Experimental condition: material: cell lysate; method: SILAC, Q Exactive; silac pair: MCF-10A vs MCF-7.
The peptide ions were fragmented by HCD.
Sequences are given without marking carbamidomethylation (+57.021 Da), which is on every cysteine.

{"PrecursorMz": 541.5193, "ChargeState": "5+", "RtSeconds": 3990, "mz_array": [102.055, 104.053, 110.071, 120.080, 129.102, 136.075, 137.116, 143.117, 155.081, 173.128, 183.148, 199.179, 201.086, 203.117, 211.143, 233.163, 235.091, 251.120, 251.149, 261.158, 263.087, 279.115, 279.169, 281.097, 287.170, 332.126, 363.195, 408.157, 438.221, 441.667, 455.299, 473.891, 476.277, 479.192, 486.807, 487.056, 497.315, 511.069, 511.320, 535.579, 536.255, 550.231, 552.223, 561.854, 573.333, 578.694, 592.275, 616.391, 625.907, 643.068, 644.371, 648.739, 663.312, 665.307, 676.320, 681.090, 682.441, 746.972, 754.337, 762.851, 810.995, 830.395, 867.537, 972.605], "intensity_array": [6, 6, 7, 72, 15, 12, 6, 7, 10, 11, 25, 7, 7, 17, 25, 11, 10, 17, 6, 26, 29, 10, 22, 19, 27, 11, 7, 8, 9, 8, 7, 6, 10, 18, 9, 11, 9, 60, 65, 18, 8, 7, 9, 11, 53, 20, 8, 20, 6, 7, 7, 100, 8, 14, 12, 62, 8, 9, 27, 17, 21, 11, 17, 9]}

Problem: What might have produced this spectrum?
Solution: FMEAIAPPLLQELKKVIREPKPR
Match confidence: 99%

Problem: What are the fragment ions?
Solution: 102.055 (E immonium), 104.053 (M immonium), 120.080 (F immonium), 251.120 (a2), 279.115 (b2), 332.126 (int. MEA), 408.157 (b3), 455.299 (y11+++), 479.192 (b4), 497.315 (y4), 561.854 (y9++), 578.694 (y14+++), 592.275 (b5), 616.391 (y15+++), 625.907 (y10++), 648.739 (y16+++), 663.312 (b6), 681.090 (y17+++), 682.441 (y11++), 746.972 (y12++), 810.995 (y13++), 867.537 (y14++), 972.605 (y16++)

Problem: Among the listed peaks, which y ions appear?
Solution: y4, y9, y10, y11, y12, y13, y14, y15, y16 and y17.